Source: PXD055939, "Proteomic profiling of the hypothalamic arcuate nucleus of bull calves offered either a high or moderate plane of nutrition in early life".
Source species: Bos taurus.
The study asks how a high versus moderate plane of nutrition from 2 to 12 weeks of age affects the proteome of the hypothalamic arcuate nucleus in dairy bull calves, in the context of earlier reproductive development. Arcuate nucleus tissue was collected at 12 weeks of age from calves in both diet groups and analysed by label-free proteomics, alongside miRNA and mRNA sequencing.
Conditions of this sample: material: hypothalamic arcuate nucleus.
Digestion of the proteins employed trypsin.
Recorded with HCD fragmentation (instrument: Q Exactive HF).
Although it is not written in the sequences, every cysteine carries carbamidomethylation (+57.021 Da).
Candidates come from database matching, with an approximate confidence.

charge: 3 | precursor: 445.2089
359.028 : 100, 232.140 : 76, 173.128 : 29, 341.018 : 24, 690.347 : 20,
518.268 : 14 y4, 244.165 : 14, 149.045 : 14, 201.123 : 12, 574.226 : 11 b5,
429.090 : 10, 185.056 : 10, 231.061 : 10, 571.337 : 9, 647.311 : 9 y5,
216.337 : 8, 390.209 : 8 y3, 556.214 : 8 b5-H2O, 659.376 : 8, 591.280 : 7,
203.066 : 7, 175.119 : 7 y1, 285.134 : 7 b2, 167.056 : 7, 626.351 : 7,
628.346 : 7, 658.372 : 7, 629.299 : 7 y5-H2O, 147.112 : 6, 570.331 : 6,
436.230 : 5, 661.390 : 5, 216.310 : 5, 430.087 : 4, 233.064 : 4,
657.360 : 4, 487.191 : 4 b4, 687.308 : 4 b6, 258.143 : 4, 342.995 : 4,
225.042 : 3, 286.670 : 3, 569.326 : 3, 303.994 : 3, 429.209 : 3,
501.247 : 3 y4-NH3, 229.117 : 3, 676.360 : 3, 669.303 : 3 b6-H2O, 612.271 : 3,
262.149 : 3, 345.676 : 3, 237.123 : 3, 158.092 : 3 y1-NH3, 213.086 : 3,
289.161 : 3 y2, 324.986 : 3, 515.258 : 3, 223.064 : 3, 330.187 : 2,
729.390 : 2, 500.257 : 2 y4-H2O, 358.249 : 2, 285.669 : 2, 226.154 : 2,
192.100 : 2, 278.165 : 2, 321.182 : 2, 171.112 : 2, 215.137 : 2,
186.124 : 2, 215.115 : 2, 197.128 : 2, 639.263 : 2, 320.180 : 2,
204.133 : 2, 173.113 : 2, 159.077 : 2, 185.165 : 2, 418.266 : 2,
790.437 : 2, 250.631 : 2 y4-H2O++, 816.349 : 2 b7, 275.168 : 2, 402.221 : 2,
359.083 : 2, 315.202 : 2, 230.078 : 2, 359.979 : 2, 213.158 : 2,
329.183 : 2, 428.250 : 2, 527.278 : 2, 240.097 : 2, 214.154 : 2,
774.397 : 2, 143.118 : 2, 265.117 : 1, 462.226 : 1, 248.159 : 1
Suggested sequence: HFSDSLEQTNR (confidence 90%)
Modified residues: none
Molecular formula: C55H84N18O21
Mass error: -0.7 ppm
Intensity explained: 15%
Bond coverage: 8 of 10
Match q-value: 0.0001
Species: Bos taurus
Stretches of unproven order: H1-F2, S3-D4